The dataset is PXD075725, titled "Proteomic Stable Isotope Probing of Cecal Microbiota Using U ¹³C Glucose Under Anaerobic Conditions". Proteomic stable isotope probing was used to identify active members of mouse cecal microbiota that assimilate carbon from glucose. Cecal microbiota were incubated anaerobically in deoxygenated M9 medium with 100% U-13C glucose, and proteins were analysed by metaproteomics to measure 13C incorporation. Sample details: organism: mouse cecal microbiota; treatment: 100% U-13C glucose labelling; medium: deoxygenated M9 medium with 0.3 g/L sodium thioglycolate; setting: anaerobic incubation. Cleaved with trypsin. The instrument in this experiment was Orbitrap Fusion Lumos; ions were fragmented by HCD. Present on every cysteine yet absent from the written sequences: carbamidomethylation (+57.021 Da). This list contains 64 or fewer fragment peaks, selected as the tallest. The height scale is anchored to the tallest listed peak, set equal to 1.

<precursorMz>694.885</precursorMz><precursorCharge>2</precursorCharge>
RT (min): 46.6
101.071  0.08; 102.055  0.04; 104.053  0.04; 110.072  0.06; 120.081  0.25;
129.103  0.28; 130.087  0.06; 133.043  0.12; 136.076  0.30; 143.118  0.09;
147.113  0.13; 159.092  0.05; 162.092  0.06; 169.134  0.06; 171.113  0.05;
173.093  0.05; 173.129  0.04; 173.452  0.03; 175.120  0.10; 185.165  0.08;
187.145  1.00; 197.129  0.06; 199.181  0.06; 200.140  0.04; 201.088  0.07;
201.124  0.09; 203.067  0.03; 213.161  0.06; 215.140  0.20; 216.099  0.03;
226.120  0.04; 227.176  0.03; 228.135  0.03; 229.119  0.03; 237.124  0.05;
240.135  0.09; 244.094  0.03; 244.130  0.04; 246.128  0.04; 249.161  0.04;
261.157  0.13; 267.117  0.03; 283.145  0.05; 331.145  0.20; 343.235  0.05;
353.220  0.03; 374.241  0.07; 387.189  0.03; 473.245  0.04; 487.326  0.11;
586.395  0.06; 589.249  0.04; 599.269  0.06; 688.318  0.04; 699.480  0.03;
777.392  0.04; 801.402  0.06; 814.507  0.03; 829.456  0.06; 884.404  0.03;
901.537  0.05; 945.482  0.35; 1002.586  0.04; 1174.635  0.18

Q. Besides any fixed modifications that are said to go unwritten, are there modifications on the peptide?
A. No, none.

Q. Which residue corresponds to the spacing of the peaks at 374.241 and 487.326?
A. The gap amounts to 113.085; the matching residue is leucine or isoleucine (L/I) at residue mass 113.084.

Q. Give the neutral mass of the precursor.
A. Using (m/z − 1.00728) × 2, the mass is 1387.755 Da.

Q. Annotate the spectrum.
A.
147.113,y1
261.157,y2
374.241,y3
487.326,y4
586.395,y5
699.480,y6
814.507,y7
901.537,y8
1002.586,y9
1174.635,y11
215.140,b2
387.189,b4
129.103,y1-H2O
130.087,y1-NH3
244.130,y2-NH3
197.129,b2-H2O
187.145,a2

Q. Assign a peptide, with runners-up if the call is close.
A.
- TLGDTSDIVLINK (prob. 99%)

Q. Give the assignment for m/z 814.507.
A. The ion y7 gives the peak at m/z 814.507; it corresponds to the last 7 residues (DIVLINK), charge 1+.